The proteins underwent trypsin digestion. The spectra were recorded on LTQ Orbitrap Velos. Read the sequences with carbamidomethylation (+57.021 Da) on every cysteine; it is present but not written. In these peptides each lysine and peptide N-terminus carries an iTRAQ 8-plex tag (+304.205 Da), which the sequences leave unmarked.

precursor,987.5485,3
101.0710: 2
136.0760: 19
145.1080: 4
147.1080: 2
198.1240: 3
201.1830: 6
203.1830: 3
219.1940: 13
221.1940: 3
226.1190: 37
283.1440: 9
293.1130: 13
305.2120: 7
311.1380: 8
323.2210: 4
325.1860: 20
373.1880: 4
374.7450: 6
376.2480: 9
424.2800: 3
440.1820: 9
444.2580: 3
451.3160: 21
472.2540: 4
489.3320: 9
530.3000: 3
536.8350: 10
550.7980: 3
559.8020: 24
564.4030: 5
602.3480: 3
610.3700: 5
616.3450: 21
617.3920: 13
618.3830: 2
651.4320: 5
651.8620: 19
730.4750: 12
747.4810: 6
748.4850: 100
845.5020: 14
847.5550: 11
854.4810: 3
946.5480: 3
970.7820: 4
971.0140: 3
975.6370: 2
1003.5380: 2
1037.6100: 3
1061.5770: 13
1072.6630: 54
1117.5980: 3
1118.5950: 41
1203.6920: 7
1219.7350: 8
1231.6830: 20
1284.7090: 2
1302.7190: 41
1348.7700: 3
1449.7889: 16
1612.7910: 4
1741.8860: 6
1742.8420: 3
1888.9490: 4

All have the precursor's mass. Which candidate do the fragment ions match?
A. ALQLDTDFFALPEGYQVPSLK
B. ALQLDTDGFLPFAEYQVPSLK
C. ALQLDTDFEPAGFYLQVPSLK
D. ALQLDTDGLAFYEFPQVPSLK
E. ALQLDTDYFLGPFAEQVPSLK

Candidate D, ALQLDTDGLAFYEFPQVPSLK. Matches among the b and y ions: 14 for A, 15 for B, 14 for C, 25 for D and 14 for E.

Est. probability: 99%
Matched peaks:
Q immonium	101.0710
Y immonium	136.0760
internal PQ-CO	198.1240
internal PQ	226.1190
internal FY-CO	283.1440
internal YE	293.1130
intact tag	305.2120
internal FY	311.1380
internal PQV	325.1860
internal FPQ	373.1880
y4 2+	374.7450
b1	376.2480
y5 2+	424.2800
internal FYE	440.1820
y1	451.3160
internal FPQV	472.2540
b2	489.3320
y7 2+	536.8350
y2	564.4030
y8 2+	610.3700
b3	617.3920
y3	651.4320
b4	730.4750
y4	748.4850
b5	845.5020
y5	847.5550
b6	946.5480
b7	1061.5770
y7	1072.6630
b8	1118.5950
a9	1203.6920
y8	1219.7350
b9	1231.6830
b10-H2O	1284.7090
b10	1302.7190
y9	1348.7700
b11	1449.7889
b13	1741.8860
b14	1888.9490